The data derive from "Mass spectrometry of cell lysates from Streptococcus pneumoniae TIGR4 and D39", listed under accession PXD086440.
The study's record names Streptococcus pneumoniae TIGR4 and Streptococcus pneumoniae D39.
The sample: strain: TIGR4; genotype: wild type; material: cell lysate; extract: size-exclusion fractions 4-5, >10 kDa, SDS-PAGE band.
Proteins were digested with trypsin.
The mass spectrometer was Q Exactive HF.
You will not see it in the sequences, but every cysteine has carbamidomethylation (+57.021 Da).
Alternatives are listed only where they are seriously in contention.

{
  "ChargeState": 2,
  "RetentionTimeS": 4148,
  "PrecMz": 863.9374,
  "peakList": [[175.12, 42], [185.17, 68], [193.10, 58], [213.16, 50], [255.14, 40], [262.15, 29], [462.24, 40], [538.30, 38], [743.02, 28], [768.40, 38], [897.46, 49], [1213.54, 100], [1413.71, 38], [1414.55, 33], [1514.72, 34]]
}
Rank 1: LVTSLSNDEMVYISR
Confidence: 0.99
PTMs: none
Mass error: -0.3 ppm
Explained intensity: 65%
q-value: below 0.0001
Protein: Phosphoenolpyruvate carboxylase (ppc, Q04KL8)
Residues: 60-74
Taxon: Streptococcus pneumoniae
Order not fixed by the main ion series: L1-V2, T3-L5, S6-D8, M10-V11, Y12-I13
Peak labels: y(1) at 175.12 | a(2) at 185.17 | b(2) at 213.16 | y(2) at 262.15 | y(4) at 538.30 | y(6) at 768.40 | y(7) at 897.46 | y(10) at 1213.54 | y(13) at 1514.72